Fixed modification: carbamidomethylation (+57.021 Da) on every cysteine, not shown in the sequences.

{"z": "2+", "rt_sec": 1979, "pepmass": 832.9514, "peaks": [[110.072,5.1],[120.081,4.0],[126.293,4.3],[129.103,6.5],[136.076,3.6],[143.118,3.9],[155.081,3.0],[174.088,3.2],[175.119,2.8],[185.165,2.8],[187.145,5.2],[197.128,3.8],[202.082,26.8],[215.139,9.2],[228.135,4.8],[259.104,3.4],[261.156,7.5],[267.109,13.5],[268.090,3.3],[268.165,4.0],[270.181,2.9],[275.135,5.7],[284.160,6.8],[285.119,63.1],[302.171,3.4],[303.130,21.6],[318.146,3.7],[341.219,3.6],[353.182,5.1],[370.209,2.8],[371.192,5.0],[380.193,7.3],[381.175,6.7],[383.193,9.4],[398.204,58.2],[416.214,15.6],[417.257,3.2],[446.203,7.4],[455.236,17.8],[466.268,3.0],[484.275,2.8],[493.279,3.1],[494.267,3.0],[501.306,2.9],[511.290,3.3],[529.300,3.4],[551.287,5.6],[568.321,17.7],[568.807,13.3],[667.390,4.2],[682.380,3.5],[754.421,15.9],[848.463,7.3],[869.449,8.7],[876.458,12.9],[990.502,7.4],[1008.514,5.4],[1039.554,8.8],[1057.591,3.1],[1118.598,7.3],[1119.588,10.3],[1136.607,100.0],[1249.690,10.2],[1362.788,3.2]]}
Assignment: NSTLLPGIDSVLGHNK, probability 0.99
Mods: none | Monoisotopic mass: 1663.8893 Da | Precursor error: -0.7 ppm | Intensity explained: 76% | Backbone bonds with an ion: 11 of 15 | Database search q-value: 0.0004 | From protein: Uncharacterized protein (A1356_10470, A0A291IMN5) | Position in protein: 219-234 | Measured neutral mass: 1663.888 Da
Labelled peaks: 261.156 [y2]; 455.236 [y4]; 568.321 [y5]; 667.390 [y6]; 754.421 [y7]; 869.449 [y8]; 1039.554 [y10]; 1136.607 [y11]; 568.807 [y11^2]; 1249.690 [y12]; 202.082 [b2]; 303.130 [b3]; 416.214 [b4]; 529.300 [b5]; 129.103 [y1-18]; 1118.598 [y11-18]; 1119.588 [y11-17]; 285.119 [b3-18]; 398.204 [b4-18]; 511.290 [b5-18]; 174.088 [a2]; 275.135 [a3]; 501.306 [a5]; 155.081 [internal-PG]; 187.145 [internal-TL-28]; 197.128 [internal-TL-18]; 215.139 [internal-TL]; 268.165 [internal-LPG]; 270.181 [internal-VLG]; 284.160 [internal-STL-18]; 302.171 [internal-STL]; 383.193 [internal-PGID]; 110.072 [Imm-H]

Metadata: Origin (species): Methylomonas sp. Conditions of this sample: strain: DH-1; material: cells; medium: nitrate mineral salts medium with 20% methane. Proteins were subjected to digestion with trypsin. Mass spectrometer Q Exactive Plus, fragmentation HCD.